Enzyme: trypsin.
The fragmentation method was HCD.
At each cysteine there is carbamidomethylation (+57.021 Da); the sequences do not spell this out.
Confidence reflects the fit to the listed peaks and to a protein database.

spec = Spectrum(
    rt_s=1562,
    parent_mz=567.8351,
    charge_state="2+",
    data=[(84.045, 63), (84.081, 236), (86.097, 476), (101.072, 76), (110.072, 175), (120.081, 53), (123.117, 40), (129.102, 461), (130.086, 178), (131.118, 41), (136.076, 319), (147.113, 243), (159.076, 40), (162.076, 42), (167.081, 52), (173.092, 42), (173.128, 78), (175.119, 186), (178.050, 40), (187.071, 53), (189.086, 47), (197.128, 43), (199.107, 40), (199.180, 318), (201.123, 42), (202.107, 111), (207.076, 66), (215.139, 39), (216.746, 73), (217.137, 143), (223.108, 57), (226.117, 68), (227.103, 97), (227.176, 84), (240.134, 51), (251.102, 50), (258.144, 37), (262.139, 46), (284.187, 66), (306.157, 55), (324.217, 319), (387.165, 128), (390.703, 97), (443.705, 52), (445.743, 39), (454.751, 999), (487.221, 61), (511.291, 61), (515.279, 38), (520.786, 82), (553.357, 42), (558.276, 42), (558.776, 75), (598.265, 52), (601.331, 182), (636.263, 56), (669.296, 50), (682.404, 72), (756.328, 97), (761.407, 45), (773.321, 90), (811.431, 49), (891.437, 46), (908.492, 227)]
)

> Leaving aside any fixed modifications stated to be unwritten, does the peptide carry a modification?
Nope.

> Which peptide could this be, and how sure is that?
1) LLPEEHLRK | 99%

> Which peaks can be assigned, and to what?
imm. E-H2O (84.045); imm. K-NH3 (84.081); imm. L/I (86.097); imm. H (110.072); y1-H2O (129.102); y1-NH3 (130.086); y1 (147.113); a2 (199.180); b2 (227.176); y7-H2O^2 (445.743); y7^2 (454.751); y8^2 (511.291); y4 (553.357); y5 (682.404); y6 (811.431); y7 (908.492)

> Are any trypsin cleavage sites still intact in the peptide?
Number missed: 1, directly after R8.

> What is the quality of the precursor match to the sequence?
Calculated m/z: 567.8351; error: 0.0 ppm.

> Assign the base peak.
At m/z 454.751: y7^2, corresponding to the last 7 residues (PEEHLRK), charge 2+.